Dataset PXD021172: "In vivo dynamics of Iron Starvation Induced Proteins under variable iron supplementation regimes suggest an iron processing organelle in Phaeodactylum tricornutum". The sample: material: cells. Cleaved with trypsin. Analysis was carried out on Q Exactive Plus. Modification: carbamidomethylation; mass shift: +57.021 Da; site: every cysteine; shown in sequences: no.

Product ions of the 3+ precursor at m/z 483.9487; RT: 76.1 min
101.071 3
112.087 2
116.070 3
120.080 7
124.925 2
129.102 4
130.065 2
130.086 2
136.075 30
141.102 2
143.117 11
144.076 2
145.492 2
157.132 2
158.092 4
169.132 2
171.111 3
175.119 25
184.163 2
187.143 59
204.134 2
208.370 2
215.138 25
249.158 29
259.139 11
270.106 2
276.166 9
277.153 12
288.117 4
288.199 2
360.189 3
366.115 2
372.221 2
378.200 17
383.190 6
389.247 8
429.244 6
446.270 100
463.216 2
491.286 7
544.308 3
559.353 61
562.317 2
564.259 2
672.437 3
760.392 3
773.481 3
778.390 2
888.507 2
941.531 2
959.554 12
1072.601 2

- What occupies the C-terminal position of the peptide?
  R, that is, arginine.

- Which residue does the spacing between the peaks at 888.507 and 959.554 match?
  They sit 71.047 apart, and that matches alanine (A) (residue mass 71.037).

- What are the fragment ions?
  * 446.270 = y4
* 559.353 = y5
* 187.143 = a2
* 136.075 = imm Y
* 249.158 = internal-LY-CO
* 215.138 = b2
* 175.119 = y1
* 378.200 = b3
* 959.554 = y9
* 277.153 = internal-LY
* 259.139 = y2-NH3
* 143.117 = internal-LG-CO
* 276.166 = y2
* 389.247 = y3
* 491.286 = b4
* 429.244 = y4-NH3
* 288.117 = internal-ADT
* 158.092 = y1-NH3
* 360.189 = b3-H2O
* 760.392 = b7-H2O
* 171.111 = internal-LG
* 773.481 = y7
* 672.437 = y6
* 544.308 = b5-H2O
* 778.390 = b7
* 562.317 = b5
* 941.531 = y9-H2O
* 888.507 = y8
* 112.087 = imm R-NH3
* 463.216 = internal-YIAD
* 372.221 = y3-NH3
* 270.106 = internal-ADT-H2O

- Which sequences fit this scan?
  #1 TLYIADTLLGLTR (0.99)